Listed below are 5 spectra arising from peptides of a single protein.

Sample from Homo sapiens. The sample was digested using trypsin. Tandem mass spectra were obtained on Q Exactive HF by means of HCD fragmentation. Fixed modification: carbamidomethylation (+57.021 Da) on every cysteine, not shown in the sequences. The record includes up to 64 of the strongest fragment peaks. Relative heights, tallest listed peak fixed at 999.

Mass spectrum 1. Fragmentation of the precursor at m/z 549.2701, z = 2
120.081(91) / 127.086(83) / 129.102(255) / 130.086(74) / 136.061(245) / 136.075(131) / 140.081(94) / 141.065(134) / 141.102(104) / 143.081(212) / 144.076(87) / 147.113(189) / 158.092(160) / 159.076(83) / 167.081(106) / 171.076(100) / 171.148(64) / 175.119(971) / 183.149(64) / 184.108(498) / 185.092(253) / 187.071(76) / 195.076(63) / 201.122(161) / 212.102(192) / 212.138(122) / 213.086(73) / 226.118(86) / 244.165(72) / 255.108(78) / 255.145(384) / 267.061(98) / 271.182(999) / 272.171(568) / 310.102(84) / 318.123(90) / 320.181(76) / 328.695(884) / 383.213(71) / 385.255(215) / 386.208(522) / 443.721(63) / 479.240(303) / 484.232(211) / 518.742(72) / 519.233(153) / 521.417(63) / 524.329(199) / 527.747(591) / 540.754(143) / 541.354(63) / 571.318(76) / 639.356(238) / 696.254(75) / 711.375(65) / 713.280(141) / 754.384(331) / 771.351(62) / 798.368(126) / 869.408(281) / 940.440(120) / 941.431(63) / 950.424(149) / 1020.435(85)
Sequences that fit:
1. (+26)-NADDDRIPR	fairly high
Annotated peaks: 141.065 -> b1, 158.092 -> y1-NH3, 159.076 -> internal AD-CO, 175.119 -> y1, 184.108 -> a2, 187.071 -> internal AD, 195.076 -> b2-NH3, 212.102 -> b2, 255.145 -> y2-NH3, 271.182 -> y4 2+, 272.171 -> y2, 310.102 -> b3-NH3, 320.181 -> y5-NH3 2+, 328.695 -> y5 2+, 385.255 -> y3, 386.208 -> y6 2+, 443.721 -> y7 2+, 479.240 -> y8 2+, 524.329 -> y4-NH3, 540.754 -> precursor-NH3 2+, 541.354 -> y4, 639.356 -> y5-NH3, 696.254 -> b6-NH3, 713.280 -> b6, 754.384 -> y6-NH3, 869.408 -> y7-NH3, 940.440 -> y8-NH3

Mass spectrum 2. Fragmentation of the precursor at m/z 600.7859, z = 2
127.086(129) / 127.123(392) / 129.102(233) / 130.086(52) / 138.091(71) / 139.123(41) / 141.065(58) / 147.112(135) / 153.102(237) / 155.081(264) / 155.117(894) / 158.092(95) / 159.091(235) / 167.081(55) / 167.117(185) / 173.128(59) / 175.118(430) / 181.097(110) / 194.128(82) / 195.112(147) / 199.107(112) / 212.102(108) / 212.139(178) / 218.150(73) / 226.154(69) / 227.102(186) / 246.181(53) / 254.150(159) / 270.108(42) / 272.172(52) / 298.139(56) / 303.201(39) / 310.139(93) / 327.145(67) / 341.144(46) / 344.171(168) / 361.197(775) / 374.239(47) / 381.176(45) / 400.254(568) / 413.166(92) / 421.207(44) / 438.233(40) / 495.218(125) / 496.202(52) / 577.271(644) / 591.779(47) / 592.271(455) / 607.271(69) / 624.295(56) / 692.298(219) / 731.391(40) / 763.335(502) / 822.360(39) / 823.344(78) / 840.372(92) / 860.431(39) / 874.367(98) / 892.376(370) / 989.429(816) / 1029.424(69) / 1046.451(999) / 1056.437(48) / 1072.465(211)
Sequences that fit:
1. (+26)-KGPEADSEWR	fairly high
Annotated peaks: 127.086 -> internal GP-CO, 127.123 -> a1, 155.081 -> internal GP, 155.117 -> b1, 158.092 -> y1-NH3, 159.091 -> W immonium, 175.118 -> y1, 194.128 -> b2-H2O, 195.112 -> b2-NH3, 199.107 -> internal PE-CO, 212.139 -> b2, 227.102 -> internal PE, 298.139 -> internal PEA, 344.171 -> y2-NH3, 361.197 -> y2, 413.166 -> internal PEAD, 421.207 -> b4-NH3, 438.233 -> b4, 495.218 -> y8 2+, 577.271 -> y4, 591.779 -> precursor-H2O 2+, 592.271 -> precursor-NH3 2+, 607.271 -> b6-NH3, 624.295 -> b6, 692.298 -> y5, 763.335 -> y6, 822.360 -> b8-H2O, 823.344 -> b8-NH3, 840.372 -> b8, 874.367 -> y7-H2O, 892.376 -> y7, 989.429 -> y8, 1029.424 -> y9-NH3, 1046.451 -> y9

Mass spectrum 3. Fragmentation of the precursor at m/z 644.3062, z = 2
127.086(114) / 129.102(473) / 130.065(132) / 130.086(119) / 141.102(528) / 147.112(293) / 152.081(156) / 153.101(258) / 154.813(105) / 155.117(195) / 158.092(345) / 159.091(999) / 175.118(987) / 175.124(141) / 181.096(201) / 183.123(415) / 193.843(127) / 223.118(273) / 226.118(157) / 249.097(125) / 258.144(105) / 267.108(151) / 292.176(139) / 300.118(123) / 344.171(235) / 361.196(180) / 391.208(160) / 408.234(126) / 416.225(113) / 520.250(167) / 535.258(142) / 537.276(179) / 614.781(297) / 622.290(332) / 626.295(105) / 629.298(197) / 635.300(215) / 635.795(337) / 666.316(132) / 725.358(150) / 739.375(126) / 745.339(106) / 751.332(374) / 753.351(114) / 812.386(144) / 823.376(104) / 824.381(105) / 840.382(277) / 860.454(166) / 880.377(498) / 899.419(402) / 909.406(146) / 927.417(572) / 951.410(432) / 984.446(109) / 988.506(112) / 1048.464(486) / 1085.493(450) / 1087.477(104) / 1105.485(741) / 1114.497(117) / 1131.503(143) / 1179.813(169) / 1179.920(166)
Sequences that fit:
1. (+26)-RGPAEESSSWR	fairly high
Annotated peaks: 158.092 -> y1-NH3, 159.091 -> W immonium, 175.118 -> y1, 183.123 -> b1, 223.118 -> b2-NH3, 226.118 -> internal GPA, 344.171 -> y2-NH3, 361.196 -> y2, 391.208 -> b4-NH3, 408.234 -> b4, 520.250 -> b5-NH3, 535.258 -> y4, 537.276 -> b5, 622.290 -> y5, 635.300 -> precursor-H2O 2+, 635.795 -> precursor-NH3 2+, 666.316 -> b6, 725.358 -> a7, 751.332 -> y6, 753.351 -> b7, 812.386 -> a8, 840.382 -> b8, 880.377 -> y7, 899.419 -> a9, 909.406 -> b9-H2O, 927.417 -> b9, 951.410 -> y8, 1048.464 -> y9, 1087.477 -> y10-H2O, 1105.485 -> y10

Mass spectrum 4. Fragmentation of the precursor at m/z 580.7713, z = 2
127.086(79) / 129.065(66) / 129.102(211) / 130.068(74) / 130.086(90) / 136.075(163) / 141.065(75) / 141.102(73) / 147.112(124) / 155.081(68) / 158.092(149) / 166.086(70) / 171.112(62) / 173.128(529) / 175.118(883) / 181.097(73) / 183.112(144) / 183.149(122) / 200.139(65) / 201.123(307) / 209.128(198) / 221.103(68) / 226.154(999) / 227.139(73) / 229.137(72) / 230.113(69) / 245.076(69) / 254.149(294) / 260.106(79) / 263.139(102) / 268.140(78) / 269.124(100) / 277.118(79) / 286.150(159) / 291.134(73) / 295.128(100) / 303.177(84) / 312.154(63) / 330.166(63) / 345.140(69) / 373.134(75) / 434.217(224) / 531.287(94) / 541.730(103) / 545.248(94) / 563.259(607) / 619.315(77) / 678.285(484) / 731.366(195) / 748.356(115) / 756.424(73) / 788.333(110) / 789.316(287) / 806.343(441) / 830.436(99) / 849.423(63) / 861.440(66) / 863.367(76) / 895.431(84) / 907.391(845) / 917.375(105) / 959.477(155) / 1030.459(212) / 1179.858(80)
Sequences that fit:
1. (+26)-NLTQDEMQR	fairly high
Annotated peaks: 141.065 -> b1, 158.092 -> y1-NH3, 175.118 -> y1, 226.154 -> a2, 230.113 -> internal TQ, 245.076 -> internal DE, 254.149 -> b2, 260.106 -> internal MQ, 286.150 -> y2-NH3, 303.177 -> y2, 345.140 -> internal TQD, 373.134 -> internal QDE, 434.217 -> y3, 545.248 -> y4-H2O, 563.259 -> y4, 678.285 -> y5, 788.333 -> y6-H2O, 789.316 -> y6-NH3, 806.343 -> y6, 907.391 -> y7

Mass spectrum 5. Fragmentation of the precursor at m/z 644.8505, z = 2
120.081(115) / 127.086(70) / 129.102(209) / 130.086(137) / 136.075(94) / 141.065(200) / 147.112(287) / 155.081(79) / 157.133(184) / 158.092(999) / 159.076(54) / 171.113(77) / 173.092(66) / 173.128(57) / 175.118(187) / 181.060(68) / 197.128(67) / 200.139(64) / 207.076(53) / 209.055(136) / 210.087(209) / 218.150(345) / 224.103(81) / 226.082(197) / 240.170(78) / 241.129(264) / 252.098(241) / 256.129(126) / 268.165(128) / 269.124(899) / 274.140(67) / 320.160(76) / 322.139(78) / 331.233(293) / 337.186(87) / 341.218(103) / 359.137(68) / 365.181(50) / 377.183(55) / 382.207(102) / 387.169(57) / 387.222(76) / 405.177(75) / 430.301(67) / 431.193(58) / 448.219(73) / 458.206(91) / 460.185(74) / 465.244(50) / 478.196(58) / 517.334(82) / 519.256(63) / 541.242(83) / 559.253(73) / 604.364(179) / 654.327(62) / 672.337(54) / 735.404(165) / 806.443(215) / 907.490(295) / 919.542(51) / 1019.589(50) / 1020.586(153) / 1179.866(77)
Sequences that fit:
1. (+26)-NQLTAMSSVLAK	fairly high
Annotated peaks: 129.102 -> y1-H2O, 130.086 -> y1-NH3, 141.065 -> b1, 147.112 -> y1, 155.081 -> internal TA-H2O, 173.092 -> internal TA, 200.139 -> y2-H2O, 218.150 -> y2, 241.129 -> a2, 252.098 -> b2-NH3, 256.129 -> internal SSV-H2O, 269.124 -> b2, 274.140 -> internal SSV, 331.233 -> y3, 365.181 -> b3-NH3, 382.207 -> b3, 387.222 -> internal SSVL, 405.177 -> internal MSSV, 430.301 -> y4, 465.244 -> b4-H2O, 517.334 -> y5, 604.364 -> y6, 735.404 -> y7, 806.443 -> y8, 907.490 -> y9

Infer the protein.
Eukaryotic translation initiation factor 3 subunit A (EIF3A, Q14152).

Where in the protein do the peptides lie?
NLTQDEMQR (309-317), NQLTAMSSVLAK (521-532), KGPEADSEWR (901-910), NADDDRIPR (1122-1130), RGPAEESSSWR (1250-1260).

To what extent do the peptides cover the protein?
The peptides cover 51 of the 1382 residues, i.e. 4%.